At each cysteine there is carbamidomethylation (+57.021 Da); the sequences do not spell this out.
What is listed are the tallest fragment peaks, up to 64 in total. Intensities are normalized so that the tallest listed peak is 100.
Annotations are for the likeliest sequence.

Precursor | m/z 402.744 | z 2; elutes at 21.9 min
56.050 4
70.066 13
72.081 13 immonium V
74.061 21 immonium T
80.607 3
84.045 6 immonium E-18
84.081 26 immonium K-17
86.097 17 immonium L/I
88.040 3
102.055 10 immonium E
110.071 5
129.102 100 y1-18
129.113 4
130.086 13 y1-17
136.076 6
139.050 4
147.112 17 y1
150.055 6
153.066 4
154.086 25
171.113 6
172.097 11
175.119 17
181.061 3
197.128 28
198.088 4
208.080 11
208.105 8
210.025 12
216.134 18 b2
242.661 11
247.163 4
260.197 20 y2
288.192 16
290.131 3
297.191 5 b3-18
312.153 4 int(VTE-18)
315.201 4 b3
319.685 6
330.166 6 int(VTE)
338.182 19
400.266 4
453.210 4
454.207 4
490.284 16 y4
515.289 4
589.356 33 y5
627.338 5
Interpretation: SKVTELK
Est. probability: 0.95
Theoretical neutral mass: 803.4753 Da | Share of listed intensity explained: 56% | Cleavages seen: 4 of 6 | Measured neutral mass: 803.473 Da

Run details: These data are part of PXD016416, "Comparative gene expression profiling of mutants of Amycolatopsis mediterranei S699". The sample was sourced from Amycolatopsis mediterranei S699. The sample: material: cells. Proteins were proteolysed with trypsin. Instrument | Q Exactive.